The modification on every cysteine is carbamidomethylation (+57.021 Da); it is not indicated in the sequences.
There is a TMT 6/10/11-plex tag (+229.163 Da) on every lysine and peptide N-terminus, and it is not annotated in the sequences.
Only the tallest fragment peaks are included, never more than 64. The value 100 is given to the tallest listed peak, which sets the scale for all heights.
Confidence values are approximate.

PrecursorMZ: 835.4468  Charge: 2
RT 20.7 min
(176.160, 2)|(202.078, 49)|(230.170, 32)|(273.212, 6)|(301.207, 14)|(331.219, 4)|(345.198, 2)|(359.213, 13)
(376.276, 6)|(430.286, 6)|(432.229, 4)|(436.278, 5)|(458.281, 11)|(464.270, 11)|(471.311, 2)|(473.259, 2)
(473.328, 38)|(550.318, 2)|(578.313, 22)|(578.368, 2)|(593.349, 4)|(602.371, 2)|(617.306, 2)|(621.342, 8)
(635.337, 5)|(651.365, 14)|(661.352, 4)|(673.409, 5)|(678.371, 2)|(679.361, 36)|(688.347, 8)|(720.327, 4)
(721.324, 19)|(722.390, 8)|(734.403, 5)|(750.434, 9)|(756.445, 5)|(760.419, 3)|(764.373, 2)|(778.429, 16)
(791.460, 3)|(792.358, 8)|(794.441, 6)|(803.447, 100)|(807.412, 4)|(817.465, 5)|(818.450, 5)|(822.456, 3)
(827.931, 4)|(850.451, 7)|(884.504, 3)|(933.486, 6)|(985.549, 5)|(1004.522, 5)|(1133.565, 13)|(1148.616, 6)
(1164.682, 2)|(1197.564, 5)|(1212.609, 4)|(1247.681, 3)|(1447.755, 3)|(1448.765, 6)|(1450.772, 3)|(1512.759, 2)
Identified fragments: 230.170 tag ion, 331.219 a1, 359.213 b1, 376.276 y1, 430.286 a2, 458.281 b2, 473.328 y2, 593.349 a3, 602.371 y3, 621.342 b3, 673.409 y4, 722.390 b4, 756.445 y5-CH4SO, 803.447 prec-CH4SO²⁺, 822.456 a5, 850.451 b5, 884.504 y6-CH4SO, 933.486 b6-CH4SO, 985.549 y7-CH4SO, 1004.522 b7-CH4SO, 1133.565 b8-CH4SO, 1148.616 y8-CH4SO, 1197.564 b8, 1212.609 y8, 1247.681 y9-CH4SO
Proposed peptide: EVYTQM[+15.9949]AEPK (confidence 99%)
Molecular formula: C68[13C]8H122N14[15N]2O23S | Monoisotopic mass: 1668.8799 Da | Cleavages seen: 9 of 9 | Order not fixed by the main ion series: none

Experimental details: This sample is of Chryseobacterium sp. P567 origin. The sample: strain: WX1; material: cells; time: 24 h; medium: doxycycline degradation medium. Proteolytic enzyme: trypsin. Instrument: Orbitrap Exploris 480 (fragmentation by HCD).